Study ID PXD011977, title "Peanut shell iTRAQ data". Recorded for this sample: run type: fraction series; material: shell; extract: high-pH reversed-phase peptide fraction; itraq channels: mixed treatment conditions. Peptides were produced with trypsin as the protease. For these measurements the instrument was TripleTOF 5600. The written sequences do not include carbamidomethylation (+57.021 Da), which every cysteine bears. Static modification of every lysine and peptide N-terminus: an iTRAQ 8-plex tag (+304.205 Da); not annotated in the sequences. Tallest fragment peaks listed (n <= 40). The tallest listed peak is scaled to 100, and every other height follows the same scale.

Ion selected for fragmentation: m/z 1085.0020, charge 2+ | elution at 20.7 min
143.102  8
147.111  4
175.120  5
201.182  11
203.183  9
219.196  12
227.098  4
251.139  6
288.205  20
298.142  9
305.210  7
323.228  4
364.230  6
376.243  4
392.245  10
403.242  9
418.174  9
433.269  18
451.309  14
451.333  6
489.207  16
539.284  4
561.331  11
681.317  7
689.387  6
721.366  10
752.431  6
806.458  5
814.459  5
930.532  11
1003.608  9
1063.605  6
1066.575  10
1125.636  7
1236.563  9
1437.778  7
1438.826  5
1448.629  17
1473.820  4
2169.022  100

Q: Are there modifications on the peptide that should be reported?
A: No, nothing to report.

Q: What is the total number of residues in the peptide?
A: 15 residues in total.

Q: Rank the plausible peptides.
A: QQCPDAYSYAYDDLR (0.99)

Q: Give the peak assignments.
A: 175.120 is y1 | 288.205 is y2 | 681.317 is y5 | 1236.563 is y10 | 1448.629 is y12 | 433.269 is b1 | 561.331 is b2 | 721.366 is b3

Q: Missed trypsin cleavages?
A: Zero missed sites.

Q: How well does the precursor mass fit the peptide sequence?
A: Taking 1084.9966 as the calculated m/z, the error equals +4.9 ppm.